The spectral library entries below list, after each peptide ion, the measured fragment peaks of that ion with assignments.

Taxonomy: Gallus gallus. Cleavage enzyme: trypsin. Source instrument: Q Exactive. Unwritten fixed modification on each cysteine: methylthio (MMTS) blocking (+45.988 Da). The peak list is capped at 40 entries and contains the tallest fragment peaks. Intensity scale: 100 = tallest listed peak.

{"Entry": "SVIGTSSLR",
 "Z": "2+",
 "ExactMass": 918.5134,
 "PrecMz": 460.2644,
 "mzs": [101.080,102.055,110.072,120.081,129.099,130.080,136.076,143.110,147.110,159.111,169.128,171.132,173.110,175.118,183.136,187.119,199.168,201.114,207.113,215.134,223.114,233.165,244.144,249.115,261.160,275.202,288.202,359.029,380.194,450.220,479.262,560.334,563.325,602.324,620.337,661.390,692.344,715.404,719.348,733.421],
 "intensities": [9,17,38,90,51,19,42,8,30,100,9,24,10,45,8,48,32,9,17,13,8,37,12,12,9,17,9,14,15,8,8,8,12,12,77,32,16,8,17,62],
 "ann": ["","","","","","","","","","a2","","","","y1","","","","","","","","","","","","","y2","","","","","","y5","y6-H2O","y6","","","y7-H2O","","y7"]}
ID confidence: 99%

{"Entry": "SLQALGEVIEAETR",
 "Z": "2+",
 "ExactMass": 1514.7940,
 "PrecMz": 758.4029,
 "mzs": [101.071,110.072,120.081,129.094,130.072,136.076,143.112,147.113,155.099,157.120,159.089,171.118,173.129,175.119,183.129,185.139,187.094,201.120,215.126,229.118,242.143,276.167,313.180,329.175,400.222,476.247,605.293,628.341,649.344,718.374,817.444,830.371,889.442,943.457,946.482,1001.529,1003.507,1042.517,1116.590,1187.630],
 "intensities": [36,14,27,14,8,28,7,7,9,8,7,7,24,23,14,12,13,29,7,8,9,12,9,31,24,10,11,11,9,19,18,8,11,10,11,18,100,14,36,35],
 "ann": ["Imm-Q","","","","","","","","","","","","a2","y1","","","","","","int(EV)","","y2","","","b4","y4","y5","","y12-H2O 2+","y6","y7","","","","y8","","y9","","y10","y11"]}
ID confidence: 99%

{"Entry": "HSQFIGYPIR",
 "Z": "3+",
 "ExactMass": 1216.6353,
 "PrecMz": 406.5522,
 "mzs": [102.055,104.053,110.072,120.081,129.093,130.084,136.076,143.118,147.113,157.132,169.134,175.119,183.145,185.126,193.118,197.129,211.144,215.138,225.098,228.151,233.164,271.176,288.186,294.181,305.135,317.136,335.146,353.157,356.230,359.194,368.229,385.256,472.229,500.227,515.331,548.319,605.341,614.398,628.410,670.328],
 "intensities": [9,11,65,100,41,14,94,6,28,19,13,54,27,6,31,20,13,16,31,8,12,7,19,8,38,9,15,38,14,8,24,68,23,39,13,11,84,12,11,9],
 "ann": ["","","Imm-H","Imm-F","","","Imm-Y","","","","","y1","","","","","int(PI)","","b2","","","y2-NH3","","","","","b3-H2O","b3","","","y3-NH3","y3","a4","b4","","y4","y5","","","b6"]}
ID confidence: 99%

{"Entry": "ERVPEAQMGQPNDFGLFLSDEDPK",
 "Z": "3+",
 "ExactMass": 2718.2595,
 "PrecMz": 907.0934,
 "mzs": [101.075,104.053,120.081,129.093,147.113,186.088,212.103,226.148,244.165,269.124,286.156,327.130,385.217,405.709,474.199,488.235,603.266,611.316,616.310,682.351,690.294,707.286,782.413,792.396,797.374,803.378,810.410,913.457,941.451,950.446,998.474,1063.527,1098.539,1108.529,1120.551,1126.531,1267.621,1350.582,1382.654,1593.742],
 "intensities": [17,21,19,14,10,8,17,10,83,8,10,44,14,10,8,10,7,17,7,15,30,12,7,10,22,29,58,11,18,42,28,11,46,10,36,100,16,22,10,28],
 "ann": ["","Imm-M","Imm-F","","y1","int(GQ)","int(PN)","","y2","b2-NH3","","int(PND)","b3","b7 2+","int(PNDF)","y4","y5","b5","","b6","y6","","a7","b7-H2O","y14 2+","y7","b7","a8","b8","y8","b9","y9","a10","b10-H2O","y10","b10","y11","","y12","y14"]}
ID confidence: 99%